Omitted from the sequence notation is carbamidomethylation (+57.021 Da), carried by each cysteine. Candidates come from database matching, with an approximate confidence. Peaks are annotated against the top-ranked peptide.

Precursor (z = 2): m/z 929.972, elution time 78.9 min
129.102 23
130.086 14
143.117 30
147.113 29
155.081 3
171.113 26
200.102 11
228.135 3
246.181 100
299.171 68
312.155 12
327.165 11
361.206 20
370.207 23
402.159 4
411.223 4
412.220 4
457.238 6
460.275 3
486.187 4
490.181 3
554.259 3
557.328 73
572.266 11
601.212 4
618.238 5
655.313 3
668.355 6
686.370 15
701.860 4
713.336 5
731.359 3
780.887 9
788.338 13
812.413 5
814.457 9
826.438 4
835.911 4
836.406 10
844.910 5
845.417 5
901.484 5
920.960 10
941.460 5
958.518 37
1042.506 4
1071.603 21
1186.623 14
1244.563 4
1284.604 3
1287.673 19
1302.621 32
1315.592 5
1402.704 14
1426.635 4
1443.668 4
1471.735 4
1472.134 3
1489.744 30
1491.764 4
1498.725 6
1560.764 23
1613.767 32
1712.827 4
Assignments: 147.113 (y1) | 246.181 (y2) | 361.206 (y3) | 460.275 (y4) | 557.328 (y5) | 686.370 (y6) | 814.457 (y7) | 901.484 (y8) | 958.518 (y9) | 1071.603 (y10) | 1186.623 (y11) | 1287.673 (y12) | 1402.704 (y13) | 701.860 (y13++) | 1489.744 (y14) | 1560.764 (y15) | 780.887 (y15++) | 844.910 (y16++) | 171.113 (b2) | 299.171 (b3) | 370.207 (b4) | 457.238 (b5) | 572.266 (b6) | 788.338 (b8) | 1302.621 (b13) | 1498.725 (b15) | 1613.767 (b16) | 1712.827 (b17) | 129.102 (y1-H2O) | 130.086 (y1-NH3) | 668.355 (y6-H2O) | 1471.735 (y14-H2O) | 835.911 (y16-H2O++) | 836.406 (y16-NH3++) | 554.259 (b6-H2O) | 1284.604 (b13-H2O) | 143.117 (a2) | 920.960 (parent-H2O++) | 200.102 (int. QA) | 228.135 (int. VQ) | 312.155 (int. PVD) | 402.159 (int. QASD) | 411.223 (int. PVDV) | 845.417 (y16++ isotope)
Call: AVQASDTDLGSKEPVDVK, confident, 99%
Formula: C78H131N21O31
Calculated mass: 1857.9320 Da
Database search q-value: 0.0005
Measured neutral mass: 1857.929 Da
Specificity: one end was not made by the enzyme
Order not shown by the fragments: A1-V2

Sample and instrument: In terms of species, the sample is from Phormidium sp. OSCR. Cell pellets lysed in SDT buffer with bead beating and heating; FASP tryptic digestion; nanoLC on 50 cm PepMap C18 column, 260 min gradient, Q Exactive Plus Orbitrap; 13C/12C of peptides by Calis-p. Proteolysis was carried out with trypsin. Fragmentation = HCD.